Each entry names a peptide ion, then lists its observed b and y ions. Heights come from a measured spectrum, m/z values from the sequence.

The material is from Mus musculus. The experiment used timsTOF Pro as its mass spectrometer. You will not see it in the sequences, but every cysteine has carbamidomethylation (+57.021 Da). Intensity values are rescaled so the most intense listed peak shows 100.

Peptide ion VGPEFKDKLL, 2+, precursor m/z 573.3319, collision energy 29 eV
(383.193 42) = b4
(488.308 100) = y4
(616.403 31) = y5
(658.356 46) = b6
(763.471 37) = y6
(773.383 53) = b7
(892.514 57) = y7
(901.478 40) = b8
(989.567 7) = y8
(1014.562 15) = b9
(1046.588 7) = y9

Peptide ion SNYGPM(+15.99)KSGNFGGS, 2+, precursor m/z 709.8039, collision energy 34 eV
(365.146 100) = b3
(367.161 65) = y4
(422.167 65) = b4
(481.204 42) = y5
(538.226 81) = y6
(625.258 69) = y7
(666.255 55) = b6
(753.353 67) = y8
(794.350 51) = b7
(881.382 50) = b8
(900.388 21) = y9
(938.404 31) = b9
(997.441 49) = y10
(1052.447 43) = b10
(1054.462 91) = y11

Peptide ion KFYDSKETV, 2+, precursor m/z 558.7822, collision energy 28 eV
(439.234 94) = b3
(476.271 37) = y4
(554.261 100) = b4
(563.304 64) = y5
(641.293 62) = b5
(678.330 91) = y6
(769.388 74) = b6
(841.394 93) = y7
(898.430 67) = b7
(988.462 54) = y8
(999.478 48) = b8

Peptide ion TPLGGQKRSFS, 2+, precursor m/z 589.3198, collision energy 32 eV
(312.192 26) = b3
(369.213 26) = b4
(426.235 13) = b5
(496.251 36) = y4
(554.293 19) = b6
(624.346 28) = y5
(682.388 7) = b7
(752.405 23) = y6
(809.426 60) = y7
(838.489 20) = b8
(866.448 100) = y8
(925.521 13) = b9
(979.532 33) = y9
(1072.590 22) = b10
(1076.585 17) = y10

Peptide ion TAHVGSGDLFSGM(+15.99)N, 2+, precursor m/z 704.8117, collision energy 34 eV
(310.151 39) = b3
(337.118 55) = y3
(409.219 59) = b4
(424.150 97) = y4
(466.241 47) = b5
(571.218 78) = y5
(610.294 56) = b7
(684.302 46) = y6
(725.321 100) = b8
(838.405 52) = b9
(856.351 29) = y8
(943.383 50) = y9
(985.474 63) = b10
(1072.506 68) = b11

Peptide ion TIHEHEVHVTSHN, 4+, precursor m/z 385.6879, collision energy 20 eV
(347.667 53) = y6²⁺
(352.198 74) = b3
(397.201 66) = y7²⁺
(458.199 100) = y4
(461.723 43) = y8²⁺
(492.238 32) = b8²⁺
(530.252 25) = y9²⁺
(557.268 39) = y5
(592.296 55) = b10²⁺
(594.773 74) = y10²⁺
(618.299 22) = b5
(694.327 6) = y6
(846.410 41) = b7

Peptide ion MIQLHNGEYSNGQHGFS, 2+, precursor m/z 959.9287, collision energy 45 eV
(373.190 82) = b3
(447.199 100) = y4
(486.274 50) = b4
(575.257 46) = y5
(623.333 47) = b5
(632.279 43) = y6
(737.376 75) = b6
(746.322 36) = y7
(794.398 36) = b7
(833.354 55) = y8
(923.440 49) = b8
(996.417 48) = y9
(1086.504 78) = b9

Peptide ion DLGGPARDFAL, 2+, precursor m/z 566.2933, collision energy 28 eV
(343.161 17) = b4
(350.207 19) = y3
(440.214 13) = b5
(465.234 15) = y4
(511.251 32) = b6
(621.336 23) = y5
(667.352 19) = b7
(692.373 13) = y6
(782.379 27) = b8
(789.425 30) = y7
(846.447 41) = y8
(903.468 100) = y9
(929.448 53) = b9
(1000.485 24) = b10

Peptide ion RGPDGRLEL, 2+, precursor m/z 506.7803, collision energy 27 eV
(426.210 100) = b4
(483.231 38) = b5
(587.351 87) = y5
(702.378 24) = y6
(799.431 23) = y7
(856.452 40) = y8

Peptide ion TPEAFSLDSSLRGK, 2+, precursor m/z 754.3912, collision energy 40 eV
(328.150 57) = b3
(360.235 68) = y3
(399.187 87) = b4
(473.319 48) = y4
(546.256 49) = b5
(560.352 46) = y5
(633.288 75) = b6
(647.383 45) = y6
(746.372 79) = b7
(762.410 74) = y7
(861.399 100) = b8
(875.495 57) = y8
(962.527 79) = y9
(1035.463 30) = b10